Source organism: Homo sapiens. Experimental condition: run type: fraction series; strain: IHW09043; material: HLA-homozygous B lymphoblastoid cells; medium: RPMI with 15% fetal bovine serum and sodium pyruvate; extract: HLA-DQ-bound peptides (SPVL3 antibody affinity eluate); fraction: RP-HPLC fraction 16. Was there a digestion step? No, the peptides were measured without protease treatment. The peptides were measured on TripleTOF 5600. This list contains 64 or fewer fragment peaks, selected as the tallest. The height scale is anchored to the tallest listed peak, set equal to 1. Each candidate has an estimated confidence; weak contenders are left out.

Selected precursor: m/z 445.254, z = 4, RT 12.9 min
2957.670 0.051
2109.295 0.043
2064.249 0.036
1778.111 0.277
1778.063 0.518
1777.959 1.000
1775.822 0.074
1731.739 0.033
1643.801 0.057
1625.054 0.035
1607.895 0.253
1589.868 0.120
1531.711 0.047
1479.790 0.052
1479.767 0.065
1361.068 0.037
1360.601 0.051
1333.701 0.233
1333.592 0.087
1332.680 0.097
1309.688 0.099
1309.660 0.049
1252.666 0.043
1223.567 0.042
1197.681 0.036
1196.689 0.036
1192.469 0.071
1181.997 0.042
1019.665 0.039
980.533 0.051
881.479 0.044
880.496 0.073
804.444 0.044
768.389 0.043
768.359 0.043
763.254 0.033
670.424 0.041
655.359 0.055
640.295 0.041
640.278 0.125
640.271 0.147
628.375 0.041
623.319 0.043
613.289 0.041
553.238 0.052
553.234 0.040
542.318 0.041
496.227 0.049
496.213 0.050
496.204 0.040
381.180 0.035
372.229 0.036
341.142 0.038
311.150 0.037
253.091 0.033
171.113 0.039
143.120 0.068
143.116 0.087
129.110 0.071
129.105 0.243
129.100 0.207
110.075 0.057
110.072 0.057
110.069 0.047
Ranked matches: {"AVKGIGSGKVLKSGPQDH": "99%"}
Modifications: none | Elemental formula: C77H132N24O24 | Share of listed intensity explained: 22% | Measured neutral mass: 1776.987 Da | Order taken from the database: A1-V2, G4-I5, S7-K9, V10-L11, P15-H18
Fragment annotation: 110.072 H immonium, 143.116 a2, 171.113 b2, 253.091 y2-H2O, 341.142 internal PQD, 372.229 internal SGKV, 496.213 y4, 553.238 y5, 640.271 y6, 655.359 y13++, 768.359 y7, 804.444 y16++, 980.533 y9, 1252.666 y12, 1309.688 y13, 1479.790 y15, 1589.868 y16-H2O, 1607.895 y16